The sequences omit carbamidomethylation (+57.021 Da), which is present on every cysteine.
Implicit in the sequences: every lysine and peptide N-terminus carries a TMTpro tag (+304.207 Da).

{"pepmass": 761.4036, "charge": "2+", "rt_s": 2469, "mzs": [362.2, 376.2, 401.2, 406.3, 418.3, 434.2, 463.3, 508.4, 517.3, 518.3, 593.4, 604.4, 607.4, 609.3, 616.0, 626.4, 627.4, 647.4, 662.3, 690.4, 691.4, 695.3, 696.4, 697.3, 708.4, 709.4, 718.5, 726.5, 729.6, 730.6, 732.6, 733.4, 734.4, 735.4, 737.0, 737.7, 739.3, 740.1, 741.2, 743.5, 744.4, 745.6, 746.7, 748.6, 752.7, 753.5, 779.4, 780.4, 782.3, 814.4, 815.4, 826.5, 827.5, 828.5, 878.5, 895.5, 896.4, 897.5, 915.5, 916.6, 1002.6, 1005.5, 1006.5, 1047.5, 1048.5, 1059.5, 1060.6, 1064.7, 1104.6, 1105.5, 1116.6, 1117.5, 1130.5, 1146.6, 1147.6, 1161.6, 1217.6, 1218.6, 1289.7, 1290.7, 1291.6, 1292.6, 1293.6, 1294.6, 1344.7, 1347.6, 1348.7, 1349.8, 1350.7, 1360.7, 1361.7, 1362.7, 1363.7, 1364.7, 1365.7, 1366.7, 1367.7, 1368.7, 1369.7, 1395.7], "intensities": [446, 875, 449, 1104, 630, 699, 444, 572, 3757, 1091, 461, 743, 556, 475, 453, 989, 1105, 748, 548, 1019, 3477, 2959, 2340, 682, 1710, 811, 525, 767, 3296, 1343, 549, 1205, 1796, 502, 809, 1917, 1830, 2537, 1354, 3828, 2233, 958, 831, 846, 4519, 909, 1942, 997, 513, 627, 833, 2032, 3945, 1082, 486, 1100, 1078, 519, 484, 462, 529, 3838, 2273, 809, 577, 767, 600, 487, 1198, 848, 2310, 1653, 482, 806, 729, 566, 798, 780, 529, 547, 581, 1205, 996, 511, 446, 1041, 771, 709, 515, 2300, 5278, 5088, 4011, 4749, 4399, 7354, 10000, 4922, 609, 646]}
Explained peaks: 418.3 = y3, 517.3 = y4, 743.5 = y6, 814.4 = y7, 915.5 = y8, 1002.6 = y9, 1059.5 = y10, 1116.6 = y11, 406.3 = b1, 463.3 = b2, 607.4 = b4, 708.4 = b5, 779.4 = b6, 1005.5 = b8, 1104.6 = b9, 1161.6 = b10, 1347.6 = b11, 401.2 = y3-NH3, 690.4 = b5-H2O, 752.7 = parent-H2O++, 518.3 = y4 isotope, 709.4 = b5 isotope, 744.4 = y6 isotope, 780.4 = b6 isotope, 1006.5 = b8 isotope, 1060.6 = y10 isotope, 1105.5 = b9 isotope, 1117.5 = y11 isotope, 1348.7 = b11 isotope
Matches: {"TGGSTAPEVGWR": "99%"}
Modified residues: only the fixed ones
Molecular formula: C60[13C]7H105N17[15N]2O21
Calculated mass: 1520.7908 Da
Explained intensity: 27%
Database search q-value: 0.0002
From protein: Potassium voltage-gated channel subfamily B member 1 (KCNB1, Q14721)
Protein positions: 616-627
Organism: Homo sapiens
Observed mass: 1520.793 Da
Stretches of unproven order: P7-E8

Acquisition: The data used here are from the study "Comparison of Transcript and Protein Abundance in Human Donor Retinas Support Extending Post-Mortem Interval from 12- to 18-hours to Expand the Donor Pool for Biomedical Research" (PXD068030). The sample under study is from Homo sapiens. Conditions of this sample: material: retina (macular punch inferior to fovea); mixed in multiplex: post-mortem interval 12 h and 18 h, 7 donors; fraction: high pH fraction 21% acetonitrile. The digest was prepared with trypsin. The measurements used Orbitrap Eclipse as the mass spectrometer and CID for fragmentation. Fragment masses are of low resolution, good to about 0.5 m/z.